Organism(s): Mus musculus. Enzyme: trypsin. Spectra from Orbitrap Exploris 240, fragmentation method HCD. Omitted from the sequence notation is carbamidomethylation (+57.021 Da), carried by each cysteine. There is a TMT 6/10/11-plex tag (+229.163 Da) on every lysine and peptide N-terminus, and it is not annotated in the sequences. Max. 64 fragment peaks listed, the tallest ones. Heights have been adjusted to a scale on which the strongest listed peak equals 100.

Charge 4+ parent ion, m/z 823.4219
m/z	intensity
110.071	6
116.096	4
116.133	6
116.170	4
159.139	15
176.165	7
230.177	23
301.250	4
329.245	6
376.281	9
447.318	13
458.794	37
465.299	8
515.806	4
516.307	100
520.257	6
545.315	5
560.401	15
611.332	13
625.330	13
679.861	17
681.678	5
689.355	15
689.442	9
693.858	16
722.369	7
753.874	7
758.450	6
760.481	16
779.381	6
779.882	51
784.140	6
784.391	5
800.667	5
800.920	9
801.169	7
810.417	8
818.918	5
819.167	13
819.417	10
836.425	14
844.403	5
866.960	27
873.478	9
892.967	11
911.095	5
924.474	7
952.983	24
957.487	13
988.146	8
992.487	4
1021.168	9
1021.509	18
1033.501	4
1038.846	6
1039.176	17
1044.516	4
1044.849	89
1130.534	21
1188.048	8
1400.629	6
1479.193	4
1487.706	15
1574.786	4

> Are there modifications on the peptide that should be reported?
No modifications to list.

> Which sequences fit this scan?
VNKECCHGDLLECADDRAELAK
Posterior probability: 0.99

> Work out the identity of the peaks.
[(110.071, "imm(H)"), (329.245, "b1"), (376.281, "y1"), (447.318, "y2"), (458.794, "y6^2"), (465.299, "b4^2"), (516.307, "y7^2"), (520.257, "b9^3"), (545.315, "b5^2"), (560.401, "y3"), (625.330, "b6^2"), (689.355, "y10^2"), (689.442, "y4"), (693.858, "b7^2"), (722.369, "b8^2"), (753.874, "y11^2"), (760.481, "y5"), (779.882, "b9^2"), (810.417, "y12^2"), (818.918, "p-18^4"), (819.167, "p-17^4"), (819.417, "p-17^4 13C"), (836.425, "b10^2"), (844.403, "b17^3"), (866.960, "y13^2"), (892.967, "b11^2"), (911.095, "b19^3"), (924.474, "y14^2"), (952.983, "y15^2"), (957.487, "b12^2"), (988.146, "y21^3"), (1021.509, "y16^2"), (1130.534, "b15^2"), (1188.048, "b16^2")]

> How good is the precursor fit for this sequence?
theoretical_mz=823.4188; error=+3.7 ppm.